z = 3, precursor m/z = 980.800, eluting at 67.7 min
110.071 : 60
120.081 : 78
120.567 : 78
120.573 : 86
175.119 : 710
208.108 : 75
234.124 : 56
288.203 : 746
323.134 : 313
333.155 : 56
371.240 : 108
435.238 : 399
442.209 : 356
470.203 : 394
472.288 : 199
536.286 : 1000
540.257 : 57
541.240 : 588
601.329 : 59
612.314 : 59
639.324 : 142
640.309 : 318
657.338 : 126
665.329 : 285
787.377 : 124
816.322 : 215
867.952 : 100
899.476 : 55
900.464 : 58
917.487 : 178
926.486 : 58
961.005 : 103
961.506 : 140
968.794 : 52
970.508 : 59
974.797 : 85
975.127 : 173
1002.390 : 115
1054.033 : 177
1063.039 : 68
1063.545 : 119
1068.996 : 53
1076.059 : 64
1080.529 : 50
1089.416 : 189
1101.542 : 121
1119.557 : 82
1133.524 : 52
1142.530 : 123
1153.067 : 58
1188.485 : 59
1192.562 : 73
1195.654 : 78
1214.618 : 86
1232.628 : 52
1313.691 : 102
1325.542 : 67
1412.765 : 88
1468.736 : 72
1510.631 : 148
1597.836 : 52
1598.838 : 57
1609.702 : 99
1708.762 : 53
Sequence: QPNFAVFLSDIVVNAHVSGEC[Trioxidation]ETM[Oxidation]LR [probable]
Modifications: trioxidation on C21 and oxidation on M24 | Formula: C126H198N34O43S2 | Monoisotopic mass: 2939.3793 Da | Matched intensity: 89% | Bond coverage: 17 of 25 | Source protein: Condensin complex subunit capg-1 (capg-1, G5EFJ4) | Protein's organism: Caenorhabditis elegans | Order taken from the database: Q1-V6, S9-D10, N14-A15, G19-E20
Ion assignments:
| m/z | ion |
|---|---|
| 110.071 | imm H |
| 120.081 | imm F |
| 175.119 | y1 |
| 208.108 | b2-H2O |
| 288.203 | y2 |
| 323.134 | b3-NH3 |
| 333.155 | internal-NFA |
| 371.240 | y3-CH4SO |
| 435.238 | y3 |
| 470.203 | b4-NH3 |
| 472.288 | y4-CH4SO |
| 536.286 | y4 |
| 540.257 | b5-H2O |
| 541.240 | b5-NH3 |
| 601.329 | y5-CH4SO |
| 639.324 | b6-H2O |
| 640.309 | b6-NH3 |
| 657.338 | b6 |
| 665.329 | y5 |
| 787.377 | b7-NH3 |
| 816.322 | y6 |
| 867.952 | b16-H2O++ |
| 899.476 | b8-H2O |
| 900.464 | b8-NH3 |
| 917.487 | b8 |
| 926.486 | b17++ |
| 961.005 | b18-H2O++ |
| 961.506 | b18-H2O++ isotope |
| 974.797 | parent-H2O+++ |
| 975.127 | parent-NH3+++ |
| 1002.390 | y8 |
| 1054.033 | b20-H2O++ |
| 1063.039 | b20++ |
| 1063.545 | b20++ isotope |
| 1068.996 | y19++ |
| 1089.416 | y9 |
| 1101.542 | b10-H2O |
| 1119.557 | b10 |
| 1133.524 | y20-H2O++ |
| 1142.530 | y20++ |
| 1188.485 | y10 |
| 1214.618 | b11-H2O |
| 1232.628 | b11 |
| 1313.691 | b12-H2O |
| 1325.542 | y11 |
| 1412.765 | b13-H2O |
| 1510.631 | y13 |
| 1597.836 | b15-H2O |
| 1598.838 | b15-NH3 |
| 1609.702 | y14 |
| 1708.762 | y15 |

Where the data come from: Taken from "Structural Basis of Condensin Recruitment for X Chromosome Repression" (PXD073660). Sample: Caenorhabditis elegans. Sample details: treatment: BS3 cross-linking; dose: 0.5 mM BS3; extract: in-gel trypsin digest of cross-linked bands. The peptides come from proteins digested with trypsin. The instrument in this experiment was Orbitrap Ascend.